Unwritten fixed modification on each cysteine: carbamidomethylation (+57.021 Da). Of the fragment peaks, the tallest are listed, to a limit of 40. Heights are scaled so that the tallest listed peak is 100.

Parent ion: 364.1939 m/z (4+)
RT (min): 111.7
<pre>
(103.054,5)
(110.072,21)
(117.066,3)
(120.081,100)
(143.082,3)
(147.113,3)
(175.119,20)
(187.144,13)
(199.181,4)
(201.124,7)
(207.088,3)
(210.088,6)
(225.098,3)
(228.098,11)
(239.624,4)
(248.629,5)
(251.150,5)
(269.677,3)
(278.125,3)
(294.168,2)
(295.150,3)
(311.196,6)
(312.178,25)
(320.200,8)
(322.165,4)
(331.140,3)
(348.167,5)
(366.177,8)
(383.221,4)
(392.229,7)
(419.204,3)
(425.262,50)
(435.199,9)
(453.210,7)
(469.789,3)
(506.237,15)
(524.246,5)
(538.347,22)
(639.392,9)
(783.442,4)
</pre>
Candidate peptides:
1. DLHSAFGSTIIHR, 99%
Mods: none
Calculated monoisotopic mass: 1452.7474 Da
Mass error: -0.6 ppm
Intensity explained: 83%
Measured neutral mass: 1452.746 Da
Residues the ladder does not order: D1-H3, G7-S8
Assigned peaks:
* 110.072 = H immonium
* 120.081 = F immonium
* 175.119 = y1
* 201.124 = a2
* 207.088 = int. HS-H2O
* 225.098 = int. HS
* 251.150 = int. LH
* 269.677 = y4++
* 294.168 = y2-H2O
* 295.150 = y2-NH3
* 311.196 = y5-H2O++
* 312.178 = y2
* 320.200 = y5++
* 348.167 = b3-H2O
* 366.177 = b3
* 383.221 = y7-H2O++
* 392.229 = y7++
* 425.262 = y3
* 435.199 = b4-H2O
* 453.210 = b4
* 506.237 = b5-H2O
* 524.246 = b5
* 538.347 = y4
* 639.392 = y5
* 783.442 = y7

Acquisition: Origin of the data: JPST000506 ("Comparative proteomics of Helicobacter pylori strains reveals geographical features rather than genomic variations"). Conditions of this sample: organism: Helicobacter pylori. Proteins were proteolysed with trypsin.